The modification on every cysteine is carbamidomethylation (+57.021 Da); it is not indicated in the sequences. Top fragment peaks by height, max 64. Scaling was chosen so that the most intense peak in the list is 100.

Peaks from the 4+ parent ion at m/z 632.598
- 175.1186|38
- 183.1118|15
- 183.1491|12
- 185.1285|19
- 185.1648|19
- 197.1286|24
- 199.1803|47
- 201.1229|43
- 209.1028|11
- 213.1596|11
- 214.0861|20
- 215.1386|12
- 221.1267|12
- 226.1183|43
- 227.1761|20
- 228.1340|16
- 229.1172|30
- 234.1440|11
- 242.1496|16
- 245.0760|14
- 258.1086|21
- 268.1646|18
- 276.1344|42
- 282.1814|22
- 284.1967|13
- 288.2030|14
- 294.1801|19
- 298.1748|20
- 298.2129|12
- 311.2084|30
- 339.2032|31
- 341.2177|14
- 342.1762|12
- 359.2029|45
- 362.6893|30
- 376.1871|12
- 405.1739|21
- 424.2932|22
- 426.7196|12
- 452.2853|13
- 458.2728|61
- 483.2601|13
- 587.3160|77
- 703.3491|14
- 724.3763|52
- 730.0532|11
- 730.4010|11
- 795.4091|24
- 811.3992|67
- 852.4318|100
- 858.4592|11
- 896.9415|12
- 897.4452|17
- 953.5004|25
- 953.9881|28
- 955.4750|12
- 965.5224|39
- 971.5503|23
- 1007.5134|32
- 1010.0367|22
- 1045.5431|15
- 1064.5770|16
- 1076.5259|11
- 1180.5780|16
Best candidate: AVLGPALLCRPWEVLGAHEVPSR
Est. probability: 99%
Modifications: only the fixed ones
Bonds covered: 15 of 22
Protein match: Isocitrate dehydrogenase [NAD] subunit gamma, mitochondrial (IDH3G, P51553)
Order taken from the database: A1-L3, C9-E13, P21-S22
Matched peaks: 175.1186 is y1+, 185.1285 is internal AL, 185.1648 is internal VL-CO, 197.1286 is internal VP, 199.1803 is internal LL-CO, 201.1229 is internal EV-CO, 209.1028 is internal AH, 213.1596 is internal VL, 221.1267 is y4-NH3++, 226.1183 is internal GPA, 227.1761 is internal LL, 229.1172 is internal EV, 242.1496 is internal LGA, 268.1646 is internal LGP, 282.1814 is internal PAL, 284.1967 is b3+, 298.2129 is internal ALL, 339.2032 is internal LGPA, 341.2177 is b4+, 342.1762 is y3-NH3+, 359.2029 is y3+, 362.6893 is y6++, 426.7196 is y8++, 458.2728 is y4+, 483.2601 is y9++, 587.3160 is y5+, 724.3763 is y6+, 795.4091 is y7+, 852.4318 is y8+, 858.4592 is b16-NH3++, 896.9415 is y15++, 897.4452 is y15++ isotope, 953.5004 is y16++, 965.5224 is y9+, 1010.0367 is y17++, 1045.5431 is y18++, 1064.5770 is y10+

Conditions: Sample species: Homo sapiens. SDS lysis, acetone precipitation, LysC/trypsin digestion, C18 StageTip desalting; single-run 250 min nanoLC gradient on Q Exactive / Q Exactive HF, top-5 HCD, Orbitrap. Conditions of this sample: material: cell line; strain: OVSAHO. Protease for the digest: trypsin. Peptide fragmentation: HCD.